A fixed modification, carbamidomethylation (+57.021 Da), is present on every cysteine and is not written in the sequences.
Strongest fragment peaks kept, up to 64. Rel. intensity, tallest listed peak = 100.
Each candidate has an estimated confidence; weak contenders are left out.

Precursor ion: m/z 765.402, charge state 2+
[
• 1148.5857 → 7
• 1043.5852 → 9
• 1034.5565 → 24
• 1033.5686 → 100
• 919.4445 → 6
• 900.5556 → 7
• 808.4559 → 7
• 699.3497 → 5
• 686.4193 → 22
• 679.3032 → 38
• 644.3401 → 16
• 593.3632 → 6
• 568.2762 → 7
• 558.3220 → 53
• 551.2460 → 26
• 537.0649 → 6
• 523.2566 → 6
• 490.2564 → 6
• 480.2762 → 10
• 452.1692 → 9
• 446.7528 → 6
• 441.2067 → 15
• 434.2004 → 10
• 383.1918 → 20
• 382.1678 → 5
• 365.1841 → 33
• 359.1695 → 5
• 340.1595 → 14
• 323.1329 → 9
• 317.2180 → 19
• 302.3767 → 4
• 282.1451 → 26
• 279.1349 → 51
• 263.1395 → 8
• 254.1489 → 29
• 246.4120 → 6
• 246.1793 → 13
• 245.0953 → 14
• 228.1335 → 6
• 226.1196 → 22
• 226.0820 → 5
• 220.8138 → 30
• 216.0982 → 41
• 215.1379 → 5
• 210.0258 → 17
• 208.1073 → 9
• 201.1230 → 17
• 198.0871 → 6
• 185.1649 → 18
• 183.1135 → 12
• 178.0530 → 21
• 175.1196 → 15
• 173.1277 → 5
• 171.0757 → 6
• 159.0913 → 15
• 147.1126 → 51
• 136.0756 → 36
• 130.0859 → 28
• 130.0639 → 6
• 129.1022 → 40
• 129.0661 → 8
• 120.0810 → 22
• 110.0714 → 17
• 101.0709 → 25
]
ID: [-17.0265]-QAVTNPQNTLYAVK, 99%
Molecular formula: C68H108N18O22 | Theoretical neutral mass: 1528.7886 Da | Explained intensity: 41% | Cleavages seen: 9 of 13 | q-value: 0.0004 | Stretches of unproven order: Q1-V3, P6-Q7, N8-T9
Interpreted peaks: y(1) (147.11), y(2) (246.18), y(3) (317.22), y(4) (480.28), y(5) (593.36), y(7) (808.46), y(9) (1033.57), b(3) (282.15), b(4) (383.19), y(1)-H2O (129.10), y(1)-NH3 (130.09), b(4)-H2O (365.18), a(3) (254.15), internal-NPQ (340.16), internal-TNPQ (441.21), imm(Q) (101.07), imm(Y) (136.08)

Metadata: Digest: trypsin. Acquisition instrument: Orbitrap Fusion. Peaks come from MaxQuant's processed lists, in which most multiply charged fragments are given as 1+.